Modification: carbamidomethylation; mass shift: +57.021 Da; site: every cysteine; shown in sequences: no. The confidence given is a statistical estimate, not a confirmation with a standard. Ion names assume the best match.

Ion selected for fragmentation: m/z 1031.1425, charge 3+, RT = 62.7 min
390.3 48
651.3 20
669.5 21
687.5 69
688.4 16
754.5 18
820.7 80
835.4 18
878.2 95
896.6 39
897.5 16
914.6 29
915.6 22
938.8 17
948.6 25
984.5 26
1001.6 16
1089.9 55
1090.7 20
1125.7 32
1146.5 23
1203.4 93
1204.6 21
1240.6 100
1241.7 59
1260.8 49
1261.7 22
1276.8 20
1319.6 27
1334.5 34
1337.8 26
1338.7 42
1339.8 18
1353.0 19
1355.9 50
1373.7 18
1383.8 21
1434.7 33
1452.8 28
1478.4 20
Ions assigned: {"y3": 390.3, "y7": 835.4, "y8": 948.6, "y10": 1240.6, "y11": 1355.9, "y13^2+": 820.7, "y14^2+": 878.2, "y18^2+": 1089.9, "y19^2+": 1146.5, "y20^2+": 1203.4, "y21^2+": 1260.8, "y22^2+": 1334.5, "y23^2+": 1383.8, "b6": 687.5, "b8": 914.6, "b10": 1125.7, "b12": 1337.8, "b13": 1452.8, "y11-NH3": 1338.7, "b8-H2O": 896.6, "b6-H2O or b12^2+": 669.5, "b6 M+1": 688.4, "y10 M+1": 1241.7, "y11-NH3 M+1": 1339.8}
Proposed peptide: HSTVFDNLPNPDDRKDYELLCGDNTR, almost certain, 99%
Elemental formula: C130H199N39O47S
Calculated mass: 3090.4101 Da
Bonds covered: 14 of 25
Precursor neutral mass: 3090.406 Da
Order not fixed by the main ion series: H1-T3, P9-N10, P11-D12, R14-K15, Y17-E18, L20-D23, N24-R26

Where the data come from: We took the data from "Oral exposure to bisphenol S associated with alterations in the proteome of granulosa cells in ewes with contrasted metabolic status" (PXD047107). organism=Ovis aries. Experimental condition: strain: Ile-de-France; material: granulosa cells from preovulatory follicles; fraction: gel band 1. Proteolytic enzyme: trypsin. These spectra were measured on LTQ Orbitrap Velos. Fragments were measured at unit resolution, so match them within 0.5 m/z.